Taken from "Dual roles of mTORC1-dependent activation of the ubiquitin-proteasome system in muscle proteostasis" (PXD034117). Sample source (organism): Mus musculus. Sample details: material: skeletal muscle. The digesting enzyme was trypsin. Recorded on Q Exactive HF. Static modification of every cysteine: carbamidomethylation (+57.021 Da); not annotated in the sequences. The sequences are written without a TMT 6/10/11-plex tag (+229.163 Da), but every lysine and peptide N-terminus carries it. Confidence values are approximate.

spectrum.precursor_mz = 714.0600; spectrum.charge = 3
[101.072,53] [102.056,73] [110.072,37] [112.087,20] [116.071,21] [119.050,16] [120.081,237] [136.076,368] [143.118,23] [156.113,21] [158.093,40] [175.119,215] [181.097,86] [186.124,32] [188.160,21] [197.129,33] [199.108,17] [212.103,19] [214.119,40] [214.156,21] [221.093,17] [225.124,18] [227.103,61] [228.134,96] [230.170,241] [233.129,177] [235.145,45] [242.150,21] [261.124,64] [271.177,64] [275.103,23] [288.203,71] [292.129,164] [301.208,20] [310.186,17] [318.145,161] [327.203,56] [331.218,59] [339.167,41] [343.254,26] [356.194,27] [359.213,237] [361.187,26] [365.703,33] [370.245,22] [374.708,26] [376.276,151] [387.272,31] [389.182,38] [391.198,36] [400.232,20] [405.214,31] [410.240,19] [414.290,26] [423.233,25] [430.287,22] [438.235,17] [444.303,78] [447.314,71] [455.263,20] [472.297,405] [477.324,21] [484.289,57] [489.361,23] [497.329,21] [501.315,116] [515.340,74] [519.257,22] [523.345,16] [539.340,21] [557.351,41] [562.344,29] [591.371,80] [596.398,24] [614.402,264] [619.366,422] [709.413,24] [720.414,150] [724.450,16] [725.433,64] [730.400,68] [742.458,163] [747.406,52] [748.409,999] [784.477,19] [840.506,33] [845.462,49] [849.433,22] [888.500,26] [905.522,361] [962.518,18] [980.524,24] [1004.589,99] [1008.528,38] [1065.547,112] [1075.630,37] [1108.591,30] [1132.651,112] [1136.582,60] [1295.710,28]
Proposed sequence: ELFEPYGAVYQINVLR (very strong, 99%)
Mods: only the fixed ones
Formula: C98[13C]4H155N22[15N]O27
Theoretical neutral mass: 2139.1567 Da
Precursor mass error: +0.7 ppm
Backbone bonds with an ion: 15 of 15
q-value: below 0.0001
Residues whose order the peaks leave open: none
Labelled peaks:
| m/z | ion |
|---|---|
| 748.41 | b4 |
| 619.37 | b3 |
| 472.30 | b2 |
| 136.08 | imm Y |
| 905.52 | y7 |
| 614.40 | y5 |
| 230.17 | cleaved tag |
| 120.08 | imm F |
| 359.21 | b1 |
| 175.12 | y1 |
| 233.13 | internal-PY-CO |
| 292.13 | internal-YQ |
| 742.46 | y6 |
| 318.15 | internal-PYG |
| 720.41 | a4 |
| 501.32 | y4 |
| 1065.55 | b7 |
| 1132.65 | y10 |
| 1004.59 | y8 |
| 228.13 | internal-IN |
| 591.37 | a3 |
| 444.30 | a2 |
| 102.06 | imm E |
| 288.20 | y2 |
| 730.40 | b4-H2O |
| 725.43 | y6-NH3 |
| 271.18 | y2-NH3 |
| 261.12 | internal-PY |
| 227.10 | internal-EP |
| 1136.58 | b8 |
| 331.22 | a1 |
| 484.29 | y4-NH3 |
| 327.20 | internal-INV |
| 101.07 | imm Q |
| 845.46 | b5 |
| 214.12 | internal-NV |
| 158.09 | y1-NH3 |
| 1008.53 | b6 |
| 389.18 | internal-PYGA |
| 1075.63 | y9 |
| 391.20 | internal-VYQ |
| 186.12 | internal-NV-CO |
| 387.27 | y3 |
| 405.21 | internal-YQI |
| 1108.59 | a8 |
| 1295.71 | y11 |
| 356.19 | internal-QIN |
| 888.50 | y7-NH3 |
| 519.26 | internal-YQIN |
| 370.25 | y3-NH3 |
| 214.16 | internal-QI-CO |
| 242.15 | internal-QI |
| 112.09 | imm R-NH3 |
| 455.26 | internal-QINV |
| 199.11 | internal-EP-CO |
| 221.09 | internal-YG |